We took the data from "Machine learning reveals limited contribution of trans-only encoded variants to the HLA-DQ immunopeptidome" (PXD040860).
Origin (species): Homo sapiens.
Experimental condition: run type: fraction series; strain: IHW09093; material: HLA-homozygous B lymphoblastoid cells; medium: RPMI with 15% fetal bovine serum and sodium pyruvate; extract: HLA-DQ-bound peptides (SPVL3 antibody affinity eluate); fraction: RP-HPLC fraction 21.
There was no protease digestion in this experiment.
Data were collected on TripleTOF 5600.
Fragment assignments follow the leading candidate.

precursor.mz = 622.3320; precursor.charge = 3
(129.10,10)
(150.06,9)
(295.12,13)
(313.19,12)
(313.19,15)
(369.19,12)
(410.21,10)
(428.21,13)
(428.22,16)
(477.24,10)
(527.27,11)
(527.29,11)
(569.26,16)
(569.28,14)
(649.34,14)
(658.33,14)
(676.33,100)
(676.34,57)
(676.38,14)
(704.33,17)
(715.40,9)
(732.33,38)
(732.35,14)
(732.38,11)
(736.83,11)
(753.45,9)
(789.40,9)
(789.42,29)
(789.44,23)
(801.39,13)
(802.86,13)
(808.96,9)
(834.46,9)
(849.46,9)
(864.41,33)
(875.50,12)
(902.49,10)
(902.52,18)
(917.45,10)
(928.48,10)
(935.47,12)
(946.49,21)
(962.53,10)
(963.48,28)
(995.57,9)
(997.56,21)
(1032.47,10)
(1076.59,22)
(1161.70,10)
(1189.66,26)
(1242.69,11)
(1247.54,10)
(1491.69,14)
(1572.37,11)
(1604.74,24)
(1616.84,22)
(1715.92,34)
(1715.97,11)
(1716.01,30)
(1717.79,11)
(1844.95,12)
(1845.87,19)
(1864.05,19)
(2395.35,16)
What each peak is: y1 +M (150.06), y6 (676.34), y7 +L (789.42), y8 +L (902.49), b5 (477.24), b7 +AT (649.34), b9 +SQ (864.41), b10 +V (963.48), b11 +L (1076.59), b12 +L (1189.66), b16 (1616.84), b16^2+ (808.96), b17 +V (1715.92), y6-H2O (658.33), b10-NH3 (946.49), b17-H2O^2+ (849.46), internal-PSK (313.19), internal-PSKD (428.21), internal-PSKDV (527.29)
Possible peptides:
#1 GGKYAATSQVLLPSKDVM	90%
Formula: C82H137N21O26S; Calculated mass: 1863.9764 Da; Bond coverage: 8 of 17; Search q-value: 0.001; Observed mass: 1863.974 Da